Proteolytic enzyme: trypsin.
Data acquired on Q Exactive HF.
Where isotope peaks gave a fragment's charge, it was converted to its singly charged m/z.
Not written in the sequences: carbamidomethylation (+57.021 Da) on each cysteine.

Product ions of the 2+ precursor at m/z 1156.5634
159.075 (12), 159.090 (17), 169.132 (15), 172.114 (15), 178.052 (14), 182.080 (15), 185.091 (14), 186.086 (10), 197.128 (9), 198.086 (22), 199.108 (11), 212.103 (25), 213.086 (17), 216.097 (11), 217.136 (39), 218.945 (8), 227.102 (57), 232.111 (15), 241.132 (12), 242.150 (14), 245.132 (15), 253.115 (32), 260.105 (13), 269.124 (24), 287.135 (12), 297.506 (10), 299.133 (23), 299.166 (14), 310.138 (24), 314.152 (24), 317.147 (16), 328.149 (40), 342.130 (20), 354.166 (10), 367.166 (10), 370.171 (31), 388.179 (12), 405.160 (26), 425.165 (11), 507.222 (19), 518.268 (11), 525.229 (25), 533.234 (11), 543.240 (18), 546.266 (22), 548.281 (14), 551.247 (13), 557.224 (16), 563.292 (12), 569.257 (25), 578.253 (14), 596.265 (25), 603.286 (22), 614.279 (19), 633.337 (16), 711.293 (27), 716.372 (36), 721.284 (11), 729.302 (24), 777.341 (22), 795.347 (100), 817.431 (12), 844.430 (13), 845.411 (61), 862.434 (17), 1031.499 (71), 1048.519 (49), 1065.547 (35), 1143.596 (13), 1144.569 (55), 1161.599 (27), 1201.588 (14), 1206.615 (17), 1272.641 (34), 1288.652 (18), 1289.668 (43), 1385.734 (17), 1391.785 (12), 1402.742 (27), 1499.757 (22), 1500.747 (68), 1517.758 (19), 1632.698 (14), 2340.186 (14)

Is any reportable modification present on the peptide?
No modification to report.

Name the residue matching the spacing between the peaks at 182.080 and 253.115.
The gap amounts to 71.035; the matching residue is alanine (A) at residue mass 71.037.

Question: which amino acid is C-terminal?
Tyrosine (Y).

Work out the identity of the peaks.
y_1+: 182.080
y_2+: 253.115
y_3+: 354.166
y_6+: 569.257
y_8+: 795.347
b_5+: 563.292
b_8+: 862.434
b_9+: 1048.519
b_10+: 1161.599
b_12+: 1289.668
b_13+: 1402.742
b_14+: 1517.758
y_6-H2O+: 551.247
y_8-H2O+: 777.341
b_2-H2O+: 212.103
b_2-NH3+: 213.086
b_3-NH3+: 310.138
b_5-NH3+: 546.266
b_6-NH3+: 603.286
b_7-NH3+: 716.372
b_8-H2O+: 844.430
b_8-NH3+: 845.411
b_9-NH3+: 1031.499
b_10-H2O+: 1143.596
b_10-NH3+: 1144.569
b_11-NH3+: 1201.588
b_12-NH3+: 1272.641
b_13-NH3+: 1385.734
b_14-H2O+: 1499.757
b_14-NH3+: 1500.747
a_3+: 299.166
internal-TG: 159.075
internal-PV-CO: 169.132
internal-PV: 197.128
internal-TGG-H2O: 198.086
internal-TP: 199.108
internal-TGG: 216.097
internal-PE: 227.102
internal-IGA: 242.150
internal-GGTA: 287.135
internal-TGGT: 317.147
internal-PET: 328.149
internal-DPE: 342.130
internal-PETGGT: 543.240
internal-PVHGLE: 633.337
imm(W): 159.090

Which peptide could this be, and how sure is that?
QTPVHGLEWIGAIDPETGGTAY
Chance of being right: 0.99

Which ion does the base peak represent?
The ion at m/z 795.347 is y_8+, corresponding to the last 8 residues (PETGGTAY), charge 1+.